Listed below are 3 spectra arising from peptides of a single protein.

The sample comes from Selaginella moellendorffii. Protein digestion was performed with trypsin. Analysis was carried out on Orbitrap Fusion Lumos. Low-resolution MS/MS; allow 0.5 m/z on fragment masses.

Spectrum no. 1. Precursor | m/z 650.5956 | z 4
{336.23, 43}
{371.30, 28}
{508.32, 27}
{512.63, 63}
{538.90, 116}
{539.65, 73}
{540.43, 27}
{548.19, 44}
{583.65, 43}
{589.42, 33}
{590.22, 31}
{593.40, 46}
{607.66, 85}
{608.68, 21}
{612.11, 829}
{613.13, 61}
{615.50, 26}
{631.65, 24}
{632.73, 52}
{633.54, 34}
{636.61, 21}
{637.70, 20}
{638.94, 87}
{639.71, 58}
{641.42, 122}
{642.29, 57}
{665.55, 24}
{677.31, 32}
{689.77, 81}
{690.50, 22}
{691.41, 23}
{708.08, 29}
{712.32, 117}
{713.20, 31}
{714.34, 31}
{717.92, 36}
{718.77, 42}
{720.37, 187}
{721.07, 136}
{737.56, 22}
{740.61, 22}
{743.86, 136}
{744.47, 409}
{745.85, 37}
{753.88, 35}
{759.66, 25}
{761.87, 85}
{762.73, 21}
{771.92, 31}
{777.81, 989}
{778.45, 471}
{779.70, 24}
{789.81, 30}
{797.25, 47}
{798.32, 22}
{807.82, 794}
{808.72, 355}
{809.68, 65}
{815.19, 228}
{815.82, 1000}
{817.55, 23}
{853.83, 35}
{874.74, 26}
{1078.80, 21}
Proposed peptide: GVITAEDAHIAVEAGAAGIIVSNHGAR (99%)
Fragment ions: 371.30 b4; 612.11 y13²⁺; 641.42 y6; 642.29 y6 isotope; 689.77 b14²⁺; 712.32 y15²⁺; 717.92 b15²⁺; 720.37 y22³⁺; 743.86 y23³⁺; 761.87 y16²⁺; 777.81 y24³⁺; 815.19 y25³⁺; 817.55 b18²⁺

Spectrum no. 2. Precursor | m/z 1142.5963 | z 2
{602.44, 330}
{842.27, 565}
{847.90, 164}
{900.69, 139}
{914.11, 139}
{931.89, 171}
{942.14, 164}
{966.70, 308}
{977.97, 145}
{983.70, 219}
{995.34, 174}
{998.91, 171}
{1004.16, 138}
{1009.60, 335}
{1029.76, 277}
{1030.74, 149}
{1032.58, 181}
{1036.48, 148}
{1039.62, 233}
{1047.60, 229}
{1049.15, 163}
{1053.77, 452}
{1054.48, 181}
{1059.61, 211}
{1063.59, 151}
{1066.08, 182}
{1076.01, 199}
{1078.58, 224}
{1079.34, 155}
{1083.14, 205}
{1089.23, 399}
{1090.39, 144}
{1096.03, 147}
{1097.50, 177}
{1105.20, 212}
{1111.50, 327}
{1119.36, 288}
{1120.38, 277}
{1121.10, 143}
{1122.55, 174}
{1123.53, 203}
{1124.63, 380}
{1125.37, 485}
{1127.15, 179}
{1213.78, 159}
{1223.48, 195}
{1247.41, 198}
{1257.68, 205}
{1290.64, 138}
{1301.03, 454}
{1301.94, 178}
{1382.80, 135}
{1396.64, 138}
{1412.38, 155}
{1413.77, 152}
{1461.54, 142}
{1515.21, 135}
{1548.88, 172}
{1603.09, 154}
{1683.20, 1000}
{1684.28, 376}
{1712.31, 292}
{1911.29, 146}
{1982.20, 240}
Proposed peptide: (pyro)-QLDYVPATISALEEVVQAAAGR (99%)
Fragment ions: 602.44 b5; 842.27 y17²⁺; 900.69 y9; 966.70 b9-H2O; 1029.76 y10; 1030.74 y10 isotope; 1053.77 b10-H2O; 1213.78 y12; 1301.03 y13; 1301.94 y13 isotope; 1413.77 y14; 1515.21 y15; 1683.20 y17; 1684.28 y17 isotope; 1911.29 b18; 1982.20 b19

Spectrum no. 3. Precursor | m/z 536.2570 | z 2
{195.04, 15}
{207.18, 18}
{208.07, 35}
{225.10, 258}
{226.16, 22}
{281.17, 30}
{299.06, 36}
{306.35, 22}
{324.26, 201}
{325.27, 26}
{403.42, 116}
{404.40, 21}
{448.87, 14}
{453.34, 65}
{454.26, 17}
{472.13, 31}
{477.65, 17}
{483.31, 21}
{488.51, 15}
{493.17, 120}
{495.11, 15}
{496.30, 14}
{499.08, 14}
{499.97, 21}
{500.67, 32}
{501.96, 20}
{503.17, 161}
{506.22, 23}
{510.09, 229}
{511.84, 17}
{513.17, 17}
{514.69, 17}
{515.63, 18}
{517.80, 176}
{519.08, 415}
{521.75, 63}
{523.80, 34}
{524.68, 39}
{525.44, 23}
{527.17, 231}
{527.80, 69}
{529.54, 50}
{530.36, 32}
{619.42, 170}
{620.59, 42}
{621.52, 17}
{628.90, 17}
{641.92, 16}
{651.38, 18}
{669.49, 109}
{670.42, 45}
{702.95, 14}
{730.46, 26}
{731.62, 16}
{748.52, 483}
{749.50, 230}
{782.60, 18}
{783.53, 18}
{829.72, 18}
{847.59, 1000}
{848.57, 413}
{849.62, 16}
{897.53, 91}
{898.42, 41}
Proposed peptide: SHVETDIDR (99%)
Fragment ions: 225.10 b2; 306.35 b3-H2O; 324.26 b3; 403.42 y3; 404.40 y3 isotope; 453.34 b4; 454.26 b4 isotope; 493.17 y8²⁺; 527.17 precursor-H2O²⁺; 619.42 y5; 620.59 y5 isotope; 669.49 b6; 670.42 b6 isotope; 730.46 y6-H2O; 748.52 y6; 749.50 y6 isotope; 847.59 y7; 848.57 y7 isotope; 897.53 b8; 898.42 b8 isotope

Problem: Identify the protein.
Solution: (S)-2-hydroxy-acid oxidase (SELMODRAFT_266585, D8QNN2).

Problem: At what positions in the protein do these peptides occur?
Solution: GVITAEDAHIAVEAGAAGIIVSNHGAR (235-261), QLDYVPATISALEEVVQAAAGR (262-283), SHVETDIDR (356-364).

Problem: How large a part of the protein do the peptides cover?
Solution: 58 of 371 residues (16%).